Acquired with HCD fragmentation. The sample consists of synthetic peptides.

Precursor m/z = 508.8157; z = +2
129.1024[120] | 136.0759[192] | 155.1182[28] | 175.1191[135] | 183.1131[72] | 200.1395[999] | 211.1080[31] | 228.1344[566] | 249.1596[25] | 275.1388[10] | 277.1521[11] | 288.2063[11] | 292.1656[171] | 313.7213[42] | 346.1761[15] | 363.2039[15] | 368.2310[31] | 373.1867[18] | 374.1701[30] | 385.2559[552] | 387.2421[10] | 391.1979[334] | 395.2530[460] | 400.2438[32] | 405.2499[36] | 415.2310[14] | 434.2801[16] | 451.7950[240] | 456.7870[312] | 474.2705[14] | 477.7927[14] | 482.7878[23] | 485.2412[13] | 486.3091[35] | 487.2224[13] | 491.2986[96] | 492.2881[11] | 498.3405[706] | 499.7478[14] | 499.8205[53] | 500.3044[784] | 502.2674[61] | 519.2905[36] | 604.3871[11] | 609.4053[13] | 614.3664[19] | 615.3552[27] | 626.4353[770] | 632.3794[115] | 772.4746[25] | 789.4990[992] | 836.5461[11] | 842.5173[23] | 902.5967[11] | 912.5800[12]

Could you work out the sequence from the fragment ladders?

Neutral precursor mass: 1015.617 Da, from m/z 508.8157 at charge 2+.

y ladder (C-terminus first), start = water + proton (19.018):
y1 175.1191: +156.1013 = R
y2 288.2063: +113.0872 = L/I
y3 385.2559: +97.0496 = P
y4 498.3405: +113.0846 = L/I
y5 626.4353: +128.0948 = K
y6 789.4990: +163.0637 = Y
From the final y ion to the whole peptide (MH+): 227.13 = a mass that would fit A + R, or L/I + N, or Q + V

b ladder (N-terminus first), start = proton (1.007):
b2 228.1344: +227.1271 = a mass that would fit A + R, or L/I + N, or Q + V
b3 391.1979: +163.0635 = Y
b4 519.2905: +128.0926 = K
b5 632.3794: +113.0889 = L/I
b7 842.5173: +210.1379 = a mass that would fit L/I + P
Last b ion to whole peptide (MH+, less water): 156.10 = R

That gives <227.1271>YKLPLR; these steps do not settle the rest. Read L as L or I.

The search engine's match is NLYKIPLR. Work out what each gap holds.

- NL: calculated 227.127, observed 227.1271
Peptide mass: 1015.618 Da (calculated).

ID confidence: 0.99
Peak labels: 200.1395 (a(2)) | 789.4990 (y(6)) | 500.3044 (parent-NH3++) | 626.4353 (y(5)) | 498.3405 (y(4)) | 228.1344 (b(2)) | 385.2559 (y(3)) | 395.2530 (y(6)++) | 391.1979 (b(3)) | 451.7950 (y(7)++) | 136.0759 (imm Y) | 292.1656 (YK internal) | 175.1191 (y(1)) | 632.3794 (b(5)) | 491.2986 (a(4)) | 502.2674 (b(4)-NH3) | 313.7213 (y(5)++) | 519.2905 (b(4)) | 405.2499 (LYK internal) | 368.2310 (y(3)-NH3) | 211.1080 (b(2)-NH3) | 374.1701 (b(3)-NH3) | 615.3552 (b(5)-NH3) | 772.4746 (y(6)-NH3) | 842.5173 (b(7)) | 614.3664 (b(5)-H2O) | 373.1867 (b(3)-H2O) | 363.2039 (a(3)) | 609.4053 (y(5)-NH3) | 288.2063 (y(2))